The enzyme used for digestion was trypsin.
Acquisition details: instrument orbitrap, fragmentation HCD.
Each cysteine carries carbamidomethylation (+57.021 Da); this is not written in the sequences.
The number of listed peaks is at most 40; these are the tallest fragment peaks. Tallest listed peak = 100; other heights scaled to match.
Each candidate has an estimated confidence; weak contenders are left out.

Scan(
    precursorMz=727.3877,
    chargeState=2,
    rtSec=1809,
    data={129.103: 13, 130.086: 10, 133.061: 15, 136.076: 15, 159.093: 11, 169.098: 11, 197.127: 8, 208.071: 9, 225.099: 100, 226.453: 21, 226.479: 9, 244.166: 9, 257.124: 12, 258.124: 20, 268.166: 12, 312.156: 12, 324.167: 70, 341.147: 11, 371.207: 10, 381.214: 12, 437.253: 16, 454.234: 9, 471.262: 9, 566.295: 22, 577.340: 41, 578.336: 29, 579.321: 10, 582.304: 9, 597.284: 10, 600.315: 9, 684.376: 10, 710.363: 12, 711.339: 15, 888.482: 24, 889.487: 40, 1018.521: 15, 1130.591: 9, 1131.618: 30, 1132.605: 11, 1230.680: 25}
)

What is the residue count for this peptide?
13 residues long.

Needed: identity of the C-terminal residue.
Lysine, i.e. K.

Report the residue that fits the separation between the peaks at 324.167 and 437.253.
Here the gap is 113.086, a match for leucine or isoleucine (L/I) with its residue mass of 113.084.

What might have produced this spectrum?
  SHVLEPVDPVAYK: near certain, 99%

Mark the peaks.
129.103 (y1-H2O), 130.086 (y1-NH3), 136.076 (imm. Y), 197.127 (int. PV), 225.099 (b2), 268.166 (int. PVA), 312.156 (int. PVD), 324.167 (b3), 381.214 (y3), 437.253 (b4), 566.295 (b5), 577.340 (y5), 888.482 (y8)

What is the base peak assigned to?
The signal at m/z 225.099 is annotated b2: the first 2 residues (SH), charge 1+.

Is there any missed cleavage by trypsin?
No missed sites.

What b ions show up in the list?
b2, b3, b4 and b5.

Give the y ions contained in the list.
y3, y5 and y8.